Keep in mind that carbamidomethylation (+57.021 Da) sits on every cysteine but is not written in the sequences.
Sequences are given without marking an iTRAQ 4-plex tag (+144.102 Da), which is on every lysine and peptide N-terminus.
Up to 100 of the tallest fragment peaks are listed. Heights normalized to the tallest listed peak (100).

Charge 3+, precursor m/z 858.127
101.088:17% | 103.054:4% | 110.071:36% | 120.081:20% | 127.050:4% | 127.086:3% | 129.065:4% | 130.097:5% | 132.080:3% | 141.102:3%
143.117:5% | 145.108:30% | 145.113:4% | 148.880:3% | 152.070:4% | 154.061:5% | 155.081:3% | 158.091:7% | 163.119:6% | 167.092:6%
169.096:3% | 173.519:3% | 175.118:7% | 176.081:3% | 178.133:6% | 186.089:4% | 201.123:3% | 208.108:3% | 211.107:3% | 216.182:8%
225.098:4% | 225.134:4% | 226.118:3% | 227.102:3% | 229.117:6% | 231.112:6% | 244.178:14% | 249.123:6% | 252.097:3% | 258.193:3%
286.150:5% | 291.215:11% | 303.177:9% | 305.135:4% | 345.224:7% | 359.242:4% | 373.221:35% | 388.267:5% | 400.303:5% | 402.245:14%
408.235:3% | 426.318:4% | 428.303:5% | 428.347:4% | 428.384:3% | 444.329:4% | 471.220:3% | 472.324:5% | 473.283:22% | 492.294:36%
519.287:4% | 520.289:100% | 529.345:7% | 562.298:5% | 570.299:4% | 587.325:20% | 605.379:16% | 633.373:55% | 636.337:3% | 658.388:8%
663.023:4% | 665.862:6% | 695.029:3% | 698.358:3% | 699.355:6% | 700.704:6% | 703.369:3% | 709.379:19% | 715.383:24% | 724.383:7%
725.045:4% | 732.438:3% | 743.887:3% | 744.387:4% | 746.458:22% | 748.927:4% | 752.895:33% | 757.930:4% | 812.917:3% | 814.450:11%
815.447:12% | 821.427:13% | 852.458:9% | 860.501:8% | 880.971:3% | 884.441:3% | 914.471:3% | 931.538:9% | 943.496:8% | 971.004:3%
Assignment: VEFLLNAHSSKDEVQNAVQR (confident, 99%)
Formula: C106[13C]6H182N32[15N]2O35; Calculated mass: 2571.3649 Da; Organism: Homo sapiens; Residues whose order the peaks leave open: none
Explained peaks:
mz,ion
175.118,y1
303.177,y2
402.245,y3
473.283,y4
587.325,y5
715.383,y6
814.450,y7
943.496,y8
665.862,y10²⁺
709.379,y11²⁺
752.895,y12²⁺
821.427,y13²⁺
244.178,b1
373.221,b2
520.289,b3
633.373,b4
746.458,b5
860.501,b6
931.538,b7
757.930,b11²⁺
815.447,b12²⁺
158.091,y1-NH3
286.150,y2-NH3
570.299,y5-NH3
698.358,y6-NH3
743.887,y12-H2O²⁺
744.387,y12-NH3²⁺
812.917,y13-NH3²⁺
748.927,b11-H2O²⁺
216.182,a1
345.224,a2
492.294,a3
605.379,a4
852.458,prec-NH3³⁺
186.089,int NA
201.123,int EV-CO
211.107,int EV-H2O
225.098,int HS
229.117,int EV
471.220,int EVQN
562.298,int SSKD
110.071,imm. H
120.081,imm. F
145.108,whole tag

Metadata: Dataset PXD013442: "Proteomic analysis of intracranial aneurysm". Source organism: Homo sapiens. Sample details: material: brain vessel tissue; groups in itraq mix: control and three intracranial aneurysm subgroups (pooled). Proteins were proteolysed with trypsin. Acquisition details: instrument LTQ Orbitrap, fragmentation HCD.